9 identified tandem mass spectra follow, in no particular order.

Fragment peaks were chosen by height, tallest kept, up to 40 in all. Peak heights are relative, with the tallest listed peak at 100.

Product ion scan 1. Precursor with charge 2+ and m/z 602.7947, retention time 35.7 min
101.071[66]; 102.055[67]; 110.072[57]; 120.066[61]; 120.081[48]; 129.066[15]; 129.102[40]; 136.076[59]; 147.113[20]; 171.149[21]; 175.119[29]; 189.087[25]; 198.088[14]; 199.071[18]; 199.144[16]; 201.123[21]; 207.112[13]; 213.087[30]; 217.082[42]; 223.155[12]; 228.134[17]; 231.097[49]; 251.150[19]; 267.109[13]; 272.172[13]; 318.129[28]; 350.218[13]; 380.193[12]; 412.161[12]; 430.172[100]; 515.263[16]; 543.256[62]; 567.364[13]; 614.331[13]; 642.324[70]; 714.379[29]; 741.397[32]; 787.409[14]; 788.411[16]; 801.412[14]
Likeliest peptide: YEHIVVQSET
Estimated confidence: 0.99
Other possibilities: none found
Modifications: none; Formula: C53H81N13O19; Precursor error: -1.9 ppm
Ions assigned:
- 120.066: y1
- 430.172: b3
- 543.256: b4
- 642.324: b5
- 741.397: b6
- 102.055: y1-18
- 231.097: y2-18
- 318.129: y3-18
- 412.161: b3-18
- 515.263: a4
- 614.331: a5
- 171.149: internal-VV-28
- 189.087: internal-SE-28
- 199.071: internal-SE-18
- 199.144: internal-VV
- 217.082: internal-SE
- 223.155: internal-HI-28
- 228.134: internal-VQ
- 251.150: internal-HI
- 267.109: internal-EH
- 350.218: internal-HIV
- 380.193: internal-EHI
- 101.071: Q immonium
- 110.072: H immonium
- 136.076: Y immonium

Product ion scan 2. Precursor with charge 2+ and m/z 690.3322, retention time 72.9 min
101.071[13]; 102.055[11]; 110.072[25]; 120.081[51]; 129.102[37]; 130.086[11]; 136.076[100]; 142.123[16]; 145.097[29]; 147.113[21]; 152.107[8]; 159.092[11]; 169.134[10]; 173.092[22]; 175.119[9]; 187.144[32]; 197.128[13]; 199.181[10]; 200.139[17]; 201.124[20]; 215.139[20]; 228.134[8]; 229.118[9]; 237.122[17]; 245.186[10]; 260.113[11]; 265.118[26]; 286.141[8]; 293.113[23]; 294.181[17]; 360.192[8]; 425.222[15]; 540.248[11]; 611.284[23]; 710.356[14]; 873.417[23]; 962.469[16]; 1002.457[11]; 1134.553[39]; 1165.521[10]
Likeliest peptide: LTYEYVADMFK
Estimated confidence: 0.99
Other possibilities: none found
Modifications: none; Formula: C65H94N12O19S; Precursor error: +1.4 ppm
Ions assigned:
- 147.113: y1
- 294.181: y2
- 425.222: y3
- 540.248: y4
- 611.284: y5
- 710.356: y6
- 873.417: y7
- 1002.457: y8
- 1165.521: y9
- 215.139: b2
- 129.102: y1-18
- 130.086: y1-17
- 197.128: b2-18
- 360.192: b3-18
- 187.144: a2
- 237.122: internal-TY-28
- 265.118: internal-TY
- 286.141: internal-VAD
- 293.113: internal-YE
- 102.055: E immonium
- 120.081: F immonium
- 136.076: Y immonium

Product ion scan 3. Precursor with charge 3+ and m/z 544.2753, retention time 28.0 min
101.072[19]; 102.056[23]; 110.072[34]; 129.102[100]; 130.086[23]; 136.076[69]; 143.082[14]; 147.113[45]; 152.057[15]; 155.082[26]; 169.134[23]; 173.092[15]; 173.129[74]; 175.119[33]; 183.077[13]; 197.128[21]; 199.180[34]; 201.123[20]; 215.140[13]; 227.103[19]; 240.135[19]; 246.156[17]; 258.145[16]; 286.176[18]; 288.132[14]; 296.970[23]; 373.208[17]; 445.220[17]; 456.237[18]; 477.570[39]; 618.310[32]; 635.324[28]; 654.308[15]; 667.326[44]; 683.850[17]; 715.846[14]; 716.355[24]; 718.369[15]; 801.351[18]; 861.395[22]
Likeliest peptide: SLPPGATM[Oxidation]GGKPSASEK
Estimated confidence: 0.90
Other possibilities: none found
Modifications: oxidation on M8; Formula: C68H115N19O25S; Precursor error: +0.5 ppm
Ions assigned:
- 147.113: y1
- 618.310: y6
- 667.326: y14^2+
- 445.220: y14^3+
- 715.846: y15^2+
- 477.570: y15^3+
- 201.123: b2
- 129.102: y1-18
- 130.086: y1-17
- 258.145: y2-18
- 173.092: y3-18^2+
- 635.324: y14-64^2+
- 683.850: y15-64^2+
- 173.129: a2
- 102.056: E immonium
- 716.355: y15^2+ 13C

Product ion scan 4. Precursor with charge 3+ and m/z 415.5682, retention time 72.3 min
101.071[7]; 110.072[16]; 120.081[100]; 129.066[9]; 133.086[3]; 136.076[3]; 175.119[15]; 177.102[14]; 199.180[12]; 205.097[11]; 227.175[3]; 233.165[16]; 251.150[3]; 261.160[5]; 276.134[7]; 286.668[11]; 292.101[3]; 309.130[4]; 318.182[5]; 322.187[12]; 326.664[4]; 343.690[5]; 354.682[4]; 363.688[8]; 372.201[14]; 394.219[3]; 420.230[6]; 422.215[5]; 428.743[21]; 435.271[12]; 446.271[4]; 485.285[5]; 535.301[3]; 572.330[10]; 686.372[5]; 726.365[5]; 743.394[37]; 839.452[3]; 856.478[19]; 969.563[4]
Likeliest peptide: AGFLLGNHLFR
Estimated confidence: 0.99
Other possibilities: none found
Modifications: none; Formula: C59H89N17O13; Precursor error: +0.2 ppm
Ions assigned:
- 175.119: y1
- 322.187: y2
- 435.271: y3
- 572.330: y4
- 286.668: y4^2+
- 686.372: y5
- 343.690: y5^2+
- 743.394: y6
- 372.201: y6^2+
- 856.478: y7
- 428.743: y7^2+
- 969.563: y8
- 485.285: y8^2+
- 129.066: b2
- 276.134: b3
- 726.365: y6-17
- 363.688: y6-17^2+
- 839.452: y7-17
- 420.230: y7-17^2+
- 101.071: a2
- 177.102: internal-GF-28
- 199.180: internal-LL-28
- 205.097: internal-GF
- 227.175: internal-LL
- 233.165: internal-FL-28
- 251.150: internal-HL
- 261.160: internal-FL
- 309.130: internal-GNH
- 318.182: internal-GFL
- 422.215: internal-LGNH
- 110.072: H immonium
- 120.081: F immonium

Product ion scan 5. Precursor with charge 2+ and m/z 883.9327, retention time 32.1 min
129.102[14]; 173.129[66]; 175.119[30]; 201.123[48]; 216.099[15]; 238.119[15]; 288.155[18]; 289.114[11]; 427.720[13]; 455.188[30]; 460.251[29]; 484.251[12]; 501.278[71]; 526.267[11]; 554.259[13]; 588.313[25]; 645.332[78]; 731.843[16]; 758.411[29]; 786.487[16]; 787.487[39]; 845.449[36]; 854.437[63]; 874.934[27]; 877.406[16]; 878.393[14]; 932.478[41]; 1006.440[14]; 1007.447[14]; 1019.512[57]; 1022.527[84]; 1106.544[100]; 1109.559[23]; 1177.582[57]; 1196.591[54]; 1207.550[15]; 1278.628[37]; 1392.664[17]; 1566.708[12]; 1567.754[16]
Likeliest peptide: SISSNTASSSSLGSPTQR
Estimated confidence: 0.99
Other possibilities: none found
Modifications: none; Formula: C69H119N23O31; Precursor error: +3.7 ppm
Ions assigned:
- 175.119: y1
- 501.278: y4
- 588.313: y5
- 645.332: y6
- 758.411: y7
- 845.449: y8
- 932.478: y9
- 1019.512: y10
- 1106.544: y11
- 1177.582: y12
- 1278.628: y13
- 1392.664: y14
- 201.123: b2
- 288.155: b3
- 484.251: y4-17
- 731.843: y15-17^2+
- 173.129: a2
- 216.099: internal-NT
- 289.114: internal-SSN

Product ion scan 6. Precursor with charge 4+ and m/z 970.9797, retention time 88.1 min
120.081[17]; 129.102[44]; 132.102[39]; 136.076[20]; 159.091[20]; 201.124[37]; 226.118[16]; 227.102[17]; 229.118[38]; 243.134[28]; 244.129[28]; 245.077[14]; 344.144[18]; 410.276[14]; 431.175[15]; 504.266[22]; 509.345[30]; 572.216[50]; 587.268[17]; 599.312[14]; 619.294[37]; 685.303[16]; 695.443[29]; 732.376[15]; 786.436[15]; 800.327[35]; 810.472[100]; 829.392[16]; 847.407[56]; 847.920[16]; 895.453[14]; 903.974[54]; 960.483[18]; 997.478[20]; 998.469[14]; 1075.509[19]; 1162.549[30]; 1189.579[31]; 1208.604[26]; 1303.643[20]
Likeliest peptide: KPAIVSVDPWDGKDGQLPTEEDIDLSDIDLDKDEL
Estimated confidence: 0.90
Other possibilities: none found
Modifications: none; Formula: C169H266N40O64; Precursor error: +2.8 ppm
Ions assigned:
- 132.102: y1
- 504.266: y4
- 619.294: y5
- 732.376: y6
- 847.407: y7
- 960.483: y8
- 1075.509: y9
- 1162.549: y10
- 410.276: b4
- 509.345: b5
- 695.443: b7
- 810.472: b8
- 903.974: b17^2+
- 1189.579: b22^2+
- 1303.643: b24^2+
- 243.134: y2-18
- 829.392: y7-18
- 895.453: b17-17^2+
- 201.124: internal-LS
- 229.118: internal-DI
- 244.129: internal-KD
- 245.077: internal-ED
- 344.144: internal-DID
- 431.175: internal-DLSD
- 572.216: internal-PTEED
- 685.303: internal-PTEEDI
- 159.091: W immonium

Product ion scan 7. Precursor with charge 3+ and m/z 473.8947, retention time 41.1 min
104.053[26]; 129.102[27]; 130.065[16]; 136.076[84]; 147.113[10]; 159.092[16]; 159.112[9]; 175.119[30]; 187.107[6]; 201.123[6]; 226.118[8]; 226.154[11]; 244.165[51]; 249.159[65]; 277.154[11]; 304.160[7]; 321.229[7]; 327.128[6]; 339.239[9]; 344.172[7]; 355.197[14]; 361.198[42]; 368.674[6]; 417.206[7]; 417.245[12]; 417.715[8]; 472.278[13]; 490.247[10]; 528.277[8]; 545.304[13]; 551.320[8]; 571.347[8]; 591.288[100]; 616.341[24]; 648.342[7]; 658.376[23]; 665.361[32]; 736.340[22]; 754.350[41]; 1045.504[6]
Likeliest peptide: MDKDWQAQIER
Estimated confidence: 0.99
Other possibilities: none found
Modifications: none; Formula: C60H94N18O20S; Precursor error: +0.7 ppm
Ions assigned:
- 175.119: y1
- 304.160: y2
- 417.245: y3
- 545.304: y4
- 616.341: y5
- 1045.504: y8
- 528.277: y4-17
- 104.053: M immonium
- 159.092: W immonium

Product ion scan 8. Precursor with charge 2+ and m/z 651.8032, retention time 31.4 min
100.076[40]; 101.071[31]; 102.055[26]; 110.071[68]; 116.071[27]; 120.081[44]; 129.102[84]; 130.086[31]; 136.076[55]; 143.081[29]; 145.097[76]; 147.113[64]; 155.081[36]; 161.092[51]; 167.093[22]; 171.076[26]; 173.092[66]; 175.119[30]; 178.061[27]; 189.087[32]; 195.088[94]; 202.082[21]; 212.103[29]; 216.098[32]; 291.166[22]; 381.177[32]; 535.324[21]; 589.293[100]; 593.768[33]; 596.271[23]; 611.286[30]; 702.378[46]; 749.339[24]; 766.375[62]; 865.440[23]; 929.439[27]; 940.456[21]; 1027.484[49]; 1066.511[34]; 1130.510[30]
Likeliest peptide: ATGGSYIGSQSM[Oxidation]K
Estimated confidence: 0.99
Other possibilities: none found
Modifications: oxidation on M12; Formula: C53H87N15O21S; Precursor error: -0.2 ppm
Ions assigned:
- 147.113: y1
- 381.177: y3
- 596.271: y5
- 766.375: y7
- 929.439: y8
- 1130.510: y11
- 173.092: b2
- 129.102: y1-18
- 130.086: y1-17
- 589.293: y6-64
- 702.378: y7-64
- 865.440: y8-64
- 1066.511: y11-64
- 155.081: b2-18
- 212.103: b3-18
- 145.097: a2
- 202.082: internal-GGS
- 216.098: internal-TGG
- 101.071: Q immonium
- 136.076: Y immonium

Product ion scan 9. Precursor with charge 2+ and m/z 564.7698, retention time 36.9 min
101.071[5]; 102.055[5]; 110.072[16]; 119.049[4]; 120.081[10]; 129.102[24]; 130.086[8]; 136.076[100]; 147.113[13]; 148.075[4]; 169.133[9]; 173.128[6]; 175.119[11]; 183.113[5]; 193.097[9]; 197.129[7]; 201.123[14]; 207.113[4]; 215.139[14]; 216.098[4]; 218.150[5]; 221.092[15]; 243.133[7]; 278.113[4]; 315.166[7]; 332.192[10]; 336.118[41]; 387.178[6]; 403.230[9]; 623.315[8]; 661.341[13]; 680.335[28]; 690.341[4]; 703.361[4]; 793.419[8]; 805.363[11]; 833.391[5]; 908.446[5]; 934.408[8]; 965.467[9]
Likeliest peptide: YGDLGGYANAK
Estimated confidence: 0.99
Other possibilities: none found
Modifications: none; Formula: C50H73N13O17; Precursor error: +0.3 ppm
Ions assigned:
- 147.113: y1
- 218.150: y2
- 332.192: y3
- 403.230: y4
- 623.315: y6
- 680.335: y7
- 793.419: y8
- 908.446: y9
- 965.467: y10
- 221.092: b2
- 336.118: b3
- 129.102: y1-18
- 130.086: y1-17
- 201.123: y2-17
- 315.166: y3-17
- 193.097: a2
- 278.113: internal-GGY
- 136.076: Y immonium

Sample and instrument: Organism: Drosophila melanogaster. The enzyme used for digestion was trypsin. Which instrument and fragmentation? Q Exactive and HCD.